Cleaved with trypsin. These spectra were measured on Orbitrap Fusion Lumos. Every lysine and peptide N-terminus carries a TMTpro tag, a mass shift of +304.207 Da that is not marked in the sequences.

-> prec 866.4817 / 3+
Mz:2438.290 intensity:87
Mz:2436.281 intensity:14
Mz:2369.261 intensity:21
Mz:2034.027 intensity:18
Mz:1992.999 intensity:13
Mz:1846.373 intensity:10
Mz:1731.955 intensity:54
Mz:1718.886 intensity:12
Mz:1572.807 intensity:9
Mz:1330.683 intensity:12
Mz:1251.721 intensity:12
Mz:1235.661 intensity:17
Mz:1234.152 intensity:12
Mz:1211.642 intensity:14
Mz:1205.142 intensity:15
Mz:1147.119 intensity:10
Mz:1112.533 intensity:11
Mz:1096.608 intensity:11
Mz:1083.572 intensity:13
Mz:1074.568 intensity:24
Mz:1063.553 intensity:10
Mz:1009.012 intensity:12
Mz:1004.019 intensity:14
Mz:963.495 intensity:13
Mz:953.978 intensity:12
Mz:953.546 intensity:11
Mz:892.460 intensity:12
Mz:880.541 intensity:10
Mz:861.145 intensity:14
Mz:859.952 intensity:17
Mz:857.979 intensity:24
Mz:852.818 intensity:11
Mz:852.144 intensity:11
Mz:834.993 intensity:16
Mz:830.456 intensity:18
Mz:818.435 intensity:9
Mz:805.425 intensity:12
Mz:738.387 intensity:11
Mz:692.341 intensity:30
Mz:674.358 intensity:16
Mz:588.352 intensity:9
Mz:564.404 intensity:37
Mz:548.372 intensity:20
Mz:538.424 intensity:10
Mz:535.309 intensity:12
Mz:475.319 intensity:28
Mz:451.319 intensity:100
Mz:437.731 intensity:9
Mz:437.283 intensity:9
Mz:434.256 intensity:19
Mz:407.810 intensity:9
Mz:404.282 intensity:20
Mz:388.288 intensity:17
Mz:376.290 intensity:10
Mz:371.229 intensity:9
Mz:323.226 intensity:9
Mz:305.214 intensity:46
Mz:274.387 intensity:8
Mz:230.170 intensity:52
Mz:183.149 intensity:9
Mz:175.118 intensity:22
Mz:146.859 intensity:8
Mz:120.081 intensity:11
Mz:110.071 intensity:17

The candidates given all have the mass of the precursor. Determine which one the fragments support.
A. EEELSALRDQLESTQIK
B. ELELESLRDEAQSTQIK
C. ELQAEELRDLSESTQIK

Answer A: EEELSALRDQLESTQIK.

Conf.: almost certain, 99%
Fragment annotation: {"y1": 451.319, "y2": 564.404, "y5": 880.541, "y14 2+": 953.546, "b1": 434.256, "b3": 692.341, "b4": 805.425, "b5": 892.460, "b6": 963.495, "b9 2+": 674.358, "b10 2+": 738.387, "b15": 2034.027, "b9-NH3": 1330.683, "b15-NH3 2+": 1009.012, "a2": 535.309, "intact tag": 305.214}